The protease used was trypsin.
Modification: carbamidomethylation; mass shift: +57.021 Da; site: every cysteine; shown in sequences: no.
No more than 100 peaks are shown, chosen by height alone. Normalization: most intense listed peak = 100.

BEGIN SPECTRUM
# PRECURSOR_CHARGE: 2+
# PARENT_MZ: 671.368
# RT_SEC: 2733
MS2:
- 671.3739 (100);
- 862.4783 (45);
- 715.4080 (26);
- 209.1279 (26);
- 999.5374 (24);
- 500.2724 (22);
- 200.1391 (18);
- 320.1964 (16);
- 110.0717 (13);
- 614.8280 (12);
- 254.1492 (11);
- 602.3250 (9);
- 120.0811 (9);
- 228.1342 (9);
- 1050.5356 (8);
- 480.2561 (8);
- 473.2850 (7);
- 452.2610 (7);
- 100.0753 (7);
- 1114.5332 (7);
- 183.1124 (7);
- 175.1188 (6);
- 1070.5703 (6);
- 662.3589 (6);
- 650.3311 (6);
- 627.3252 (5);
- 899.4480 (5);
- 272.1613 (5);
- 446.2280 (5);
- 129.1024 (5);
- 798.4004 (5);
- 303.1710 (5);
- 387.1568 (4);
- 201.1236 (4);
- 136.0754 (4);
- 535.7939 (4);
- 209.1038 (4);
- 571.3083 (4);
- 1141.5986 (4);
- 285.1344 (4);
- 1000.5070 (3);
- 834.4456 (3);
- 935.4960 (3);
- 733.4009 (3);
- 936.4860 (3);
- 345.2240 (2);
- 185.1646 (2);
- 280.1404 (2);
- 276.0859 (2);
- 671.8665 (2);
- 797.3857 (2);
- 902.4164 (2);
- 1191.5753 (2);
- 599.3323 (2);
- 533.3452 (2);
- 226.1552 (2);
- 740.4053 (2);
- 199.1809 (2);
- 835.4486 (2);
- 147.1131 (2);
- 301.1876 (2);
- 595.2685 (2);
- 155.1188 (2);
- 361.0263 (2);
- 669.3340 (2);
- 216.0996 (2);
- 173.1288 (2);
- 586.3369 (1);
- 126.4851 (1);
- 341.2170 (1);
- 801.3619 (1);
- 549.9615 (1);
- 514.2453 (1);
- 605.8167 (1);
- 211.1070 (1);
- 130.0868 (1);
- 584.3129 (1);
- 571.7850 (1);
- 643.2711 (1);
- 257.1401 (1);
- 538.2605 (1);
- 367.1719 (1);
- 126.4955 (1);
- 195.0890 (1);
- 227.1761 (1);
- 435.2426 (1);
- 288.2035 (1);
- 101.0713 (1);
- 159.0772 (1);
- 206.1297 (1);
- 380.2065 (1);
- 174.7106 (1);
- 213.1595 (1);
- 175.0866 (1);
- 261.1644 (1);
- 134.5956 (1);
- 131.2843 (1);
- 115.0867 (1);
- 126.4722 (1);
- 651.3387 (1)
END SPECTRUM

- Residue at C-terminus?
  Arginine (R)

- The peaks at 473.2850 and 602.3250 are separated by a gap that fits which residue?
  Peak-to-peak difference 129.0400; matches glutamate (E), residue mass 129.0426.

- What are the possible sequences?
  LSAAHFLEQGLR - 99%

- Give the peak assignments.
  y(7) 862.48 | y(6) 715.41 | y(8) 999.54 | y(8)++ 500.27 | imm. H 110.07 | y(11)++ 614.83 | b(3)-H2O 254.15 | y(5) 602.33 | imm. F 120.08 | b(5) 480.26 | y(4) 473.29 | a(5) 452.26 | b(2)-H2O 183.11 | y(1) 175.12 | y(9) 1070.57 | prec-H2O++ 662.36 | b(6) 627.33 | b(3) 272.16 | b(2) 201.12 | y(9)++ 535.79 | int. AH 209.10 | y(10)++ 571.31 | y(10) 1141.60 | int. HF 285.13 | y(3) 345.22 | int. AAH 280.14 | a(6) 599.33 | b(7) 740.41 | a(2) 173.13 | y(11)-H2O++ 605.82 | b(11)++ 584.31 | int. HF-CO 257.14 | int. SAAH 367.17 | y(2) 288.20 | imm. Q 101.07 | int. SA 159.08

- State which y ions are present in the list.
  y1, y2, y3, y4, y5, y6, y7, y8, y9, y10 and y11.

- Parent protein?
  Protein kinase domain-containing protein (SMACR_07848, A0A8S8ZTK9), residues 255 to 266.

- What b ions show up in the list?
  b2, b3, b5, b6, b7 and b11.